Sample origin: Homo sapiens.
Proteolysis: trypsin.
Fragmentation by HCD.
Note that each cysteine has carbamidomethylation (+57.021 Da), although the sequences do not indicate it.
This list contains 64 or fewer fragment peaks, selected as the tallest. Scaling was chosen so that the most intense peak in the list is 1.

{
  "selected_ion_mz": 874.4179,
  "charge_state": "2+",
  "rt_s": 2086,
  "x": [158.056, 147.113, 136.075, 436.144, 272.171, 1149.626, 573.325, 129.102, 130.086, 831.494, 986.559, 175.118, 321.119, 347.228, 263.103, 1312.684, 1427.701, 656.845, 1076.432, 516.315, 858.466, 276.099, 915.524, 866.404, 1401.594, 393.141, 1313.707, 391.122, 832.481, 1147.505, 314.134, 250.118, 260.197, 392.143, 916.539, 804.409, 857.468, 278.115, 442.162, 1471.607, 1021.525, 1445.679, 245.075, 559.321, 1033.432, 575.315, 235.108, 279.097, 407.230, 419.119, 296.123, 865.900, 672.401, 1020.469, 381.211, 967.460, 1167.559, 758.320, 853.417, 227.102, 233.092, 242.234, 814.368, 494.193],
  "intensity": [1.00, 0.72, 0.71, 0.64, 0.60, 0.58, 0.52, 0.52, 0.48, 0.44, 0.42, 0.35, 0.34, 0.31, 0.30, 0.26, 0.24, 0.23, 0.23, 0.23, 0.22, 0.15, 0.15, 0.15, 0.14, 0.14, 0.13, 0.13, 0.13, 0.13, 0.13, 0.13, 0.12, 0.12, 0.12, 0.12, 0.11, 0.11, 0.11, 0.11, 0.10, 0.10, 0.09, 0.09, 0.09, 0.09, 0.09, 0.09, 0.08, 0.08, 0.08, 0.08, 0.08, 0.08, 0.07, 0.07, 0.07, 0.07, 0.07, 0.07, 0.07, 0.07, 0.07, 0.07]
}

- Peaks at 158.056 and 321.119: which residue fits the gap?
  The separation is 163.063, consistent with tyrosine (Y) at residue mass 163.063.

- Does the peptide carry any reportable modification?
  Yes, the peptide carries carbamylation on the N-terminus.

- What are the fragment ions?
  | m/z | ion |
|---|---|
| 147.113 | y1 |
| 260.197 | y2 |
| 347.228 | y3 |
| 573.325 | y5 |
| 915.524 | y8 |
| 986.559 | y9 |
| 1149.626 | y10 |
| 575.315 | y10^2 |
| 1312.684 | y11 |
| 656.845 | y11^2 |
| 1427.701 | y12 |
| 158.056 | b1 |
| 321.119 | b2 |
| 436.144 | b3 |
| 1076.432 | b8 |
| 1401.594 | b11 |
| 129.102 | y1-H2O |
| 130.086 | y1-NH3 |
| 419.119 | b3-NH3 |
| 1471.607 | b12-NH3 |
| 865.900 | precursor-NH3^2 |
| 227.102 | PE internal |
| 235.108 | YA internal |
| 279.097 | YD internal |
| 296.123 | PES-H2O internal |
| 314.134 | PES internal |
| 442.162 | YDY internal |
| 136.075 | immonium Y |
| 866.404 | precursor-NH3^2+i |

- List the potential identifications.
  1. [Carbamyl]-NYDYYASRVPESIK | almost certain, 99%

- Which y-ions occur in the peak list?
  y1, y2, y3, y5, y8, y9, y10, y11 and y12.

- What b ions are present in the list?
  b1, b2, b3, b8 and b11.

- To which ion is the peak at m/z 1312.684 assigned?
  The m/z 1312.684 peak is y11, meaning the last 11 residues (YYASRVPESIK), charge 1+.